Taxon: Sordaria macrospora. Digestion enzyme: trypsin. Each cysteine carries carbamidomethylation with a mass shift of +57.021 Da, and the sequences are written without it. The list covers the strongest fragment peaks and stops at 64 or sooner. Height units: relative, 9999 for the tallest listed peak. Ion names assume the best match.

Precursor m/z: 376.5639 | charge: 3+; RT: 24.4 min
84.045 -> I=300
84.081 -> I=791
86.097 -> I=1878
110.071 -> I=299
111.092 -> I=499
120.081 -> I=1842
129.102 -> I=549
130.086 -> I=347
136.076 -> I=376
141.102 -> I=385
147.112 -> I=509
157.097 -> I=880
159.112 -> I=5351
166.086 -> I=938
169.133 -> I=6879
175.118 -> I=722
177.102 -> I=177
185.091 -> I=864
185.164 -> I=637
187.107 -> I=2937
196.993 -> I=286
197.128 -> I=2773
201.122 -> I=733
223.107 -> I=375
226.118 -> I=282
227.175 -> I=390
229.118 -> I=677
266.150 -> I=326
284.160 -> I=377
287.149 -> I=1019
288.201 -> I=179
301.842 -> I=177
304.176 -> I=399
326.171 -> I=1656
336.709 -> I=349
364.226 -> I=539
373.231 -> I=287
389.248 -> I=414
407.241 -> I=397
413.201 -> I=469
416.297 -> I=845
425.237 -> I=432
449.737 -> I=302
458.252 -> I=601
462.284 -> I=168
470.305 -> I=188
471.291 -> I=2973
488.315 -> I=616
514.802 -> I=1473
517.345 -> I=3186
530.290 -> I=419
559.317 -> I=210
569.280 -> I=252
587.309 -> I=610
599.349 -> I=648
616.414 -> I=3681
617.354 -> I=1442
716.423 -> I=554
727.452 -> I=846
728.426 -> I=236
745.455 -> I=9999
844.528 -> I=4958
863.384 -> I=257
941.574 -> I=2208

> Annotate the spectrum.
y1 +K	147.112
y3 +LR	416.297
y4 +T	517.345
y5 +V	616.414
y6 +E	745.455
y6^2	373.231
y7 +V	844.528
y8 +P	941.574
y8^2	471.291
b2 +VS	187.107
b3 +P	284.160
y1-18	129.102
y1-17	130.086
y6-18	727.452
y6-17	728.426
y6-18^2	364.226
y8-18^2	462.284
b3-18	266.150
a2	159.112
int SP-28	157.097
int PV-28	169.133
int SP	185.091
int PV	197.128
int VT	201.122
int VE	229.118
int PVE	326.171
int SPVE	413.201
int PVEV	425.237
int VTLR	470.305
immonium E-18	84.045
immonium K-17	84.081
immonium L/I	86.097

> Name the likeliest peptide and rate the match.
#1 VSPVEVTLRK: 0.99